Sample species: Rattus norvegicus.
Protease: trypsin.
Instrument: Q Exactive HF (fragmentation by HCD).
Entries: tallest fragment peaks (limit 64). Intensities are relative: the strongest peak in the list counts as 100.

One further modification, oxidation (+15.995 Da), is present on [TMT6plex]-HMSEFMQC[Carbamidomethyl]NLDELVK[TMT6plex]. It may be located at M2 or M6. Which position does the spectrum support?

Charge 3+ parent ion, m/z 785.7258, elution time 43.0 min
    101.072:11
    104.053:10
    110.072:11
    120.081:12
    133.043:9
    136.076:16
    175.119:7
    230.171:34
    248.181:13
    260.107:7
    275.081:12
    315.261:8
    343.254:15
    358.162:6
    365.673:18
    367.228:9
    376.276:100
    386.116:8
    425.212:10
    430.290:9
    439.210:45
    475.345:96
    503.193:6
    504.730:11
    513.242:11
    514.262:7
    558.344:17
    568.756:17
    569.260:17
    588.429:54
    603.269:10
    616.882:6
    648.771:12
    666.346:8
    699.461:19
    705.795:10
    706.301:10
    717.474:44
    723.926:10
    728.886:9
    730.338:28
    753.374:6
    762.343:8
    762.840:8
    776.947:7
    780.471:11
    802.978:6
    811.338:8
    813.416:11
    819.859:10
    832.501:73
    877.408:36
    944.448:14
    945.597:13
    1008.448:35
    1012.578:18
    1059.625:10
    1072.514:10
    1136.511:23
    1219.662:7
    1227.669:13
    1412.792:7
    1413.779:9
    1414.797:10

b4 2+ at 365.673, b5 2+ at 439.210 and b4 at 730.338 will fit M2 but will not fit M6. M2 is the modified position, so the peptide reads [TMT6plex]-HM[Oxidation]SEFMQC[Carbamidomethyl]NLDELVK[TMT6plex].

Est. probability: 0.99
Ions assigned: 376.276: y1, 475.345: y2, 588.429: y3, 717.474: y4, 832.501: y5, 945.597: y6, 1059.625: y7, 1219.662: y8, 813.416: y11 2+, 367.228: b1, 514.262: b2, 730.338: b4, 365.673: b4 2+, 877.408: b5, 439.210: b5 2+, 1008.448: b6, 504.730: b6 2+, 1136.511: b7, 568.756: b7 2+, 648.771: b8 2+, 705.795: b9 2+, 762.343: b10 2+, 819.859: b11 2+, 699.461: y4-H2O, 666.346: b4-CH4SO, 944.448: b6-CH4SO, 1072.514: b7-CH4SO, 811.338: b11-NH3 2+, 260.107: internal-MQ, 275.081: internal-C[Carbamidomethyl]N, 358.162: internal-LDE, 503.193: internal-C[Carbamidomethyl]NLD, 101.072: imm Q, 104.053: imm M, 110.072: imm H, 120.081: imm F, 133.043: imm C(cam), 230.171: whole tag, 569.260: b7 2+ 13C, 706.301: b9 2+ 13C, 762.840: b10 2+ 13C